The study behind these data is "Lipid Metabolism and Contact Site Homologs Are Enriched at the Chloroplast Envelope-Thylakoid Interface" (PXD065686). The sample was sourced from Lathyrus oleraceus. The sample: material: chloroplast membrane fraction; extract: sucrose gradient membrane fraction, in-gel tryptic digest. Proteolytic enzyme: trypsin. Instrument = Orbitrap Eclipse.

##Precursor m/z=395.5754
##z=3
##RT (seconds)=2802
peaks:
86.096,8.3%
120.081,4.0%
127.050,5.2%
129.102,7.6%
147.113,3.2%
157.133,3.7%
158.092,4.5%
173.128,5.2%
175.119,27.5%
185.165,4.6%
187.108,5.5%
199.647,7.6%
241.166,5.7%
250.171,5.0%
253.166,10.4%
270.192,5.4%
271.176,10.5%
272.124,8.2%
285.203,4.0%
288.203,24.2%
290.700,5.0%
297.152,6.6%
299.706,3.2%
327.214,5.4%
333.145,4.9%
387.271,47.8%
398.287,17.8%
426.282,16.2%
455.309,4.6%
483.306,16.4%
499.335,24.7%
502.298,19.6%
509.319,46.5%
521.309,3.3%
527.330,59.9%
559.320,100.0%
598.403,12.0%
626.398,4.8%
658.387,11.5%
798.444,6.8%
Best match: IRGVTVGDVIR [0.99]
PTMs: none
Calculated monoisotopic mass: 1183.7037 Da
Error: +0.6 ppm
Intensity explained: 82%
Bond coverage: 9 of 10
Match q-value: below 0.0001
From protein: Protein TRIGALACTOSYLDIACYLGLYCEROL 2 (KIW84_055277, A0A9D4WXR6)
Neutral mass: 1183.704 Da
Peak labels: 86.096 immonium L/I, 158.092 y1-NH3, 175.119 y1, 253.166 b2-NH3, 270.192 b2, 271.176 y2-NH3, 272.124 int(VGD), 288.203 y2, 327.214 b3, 387.271 y3, 398.287 a4, 426.282 b4, 499.335 a5, 502.298 y4, 509.319 b5-H2O, 527.330 b5, 559.320 y5, 598.403 a6, 626.398 b6, 658.387 y6, 798.444 b8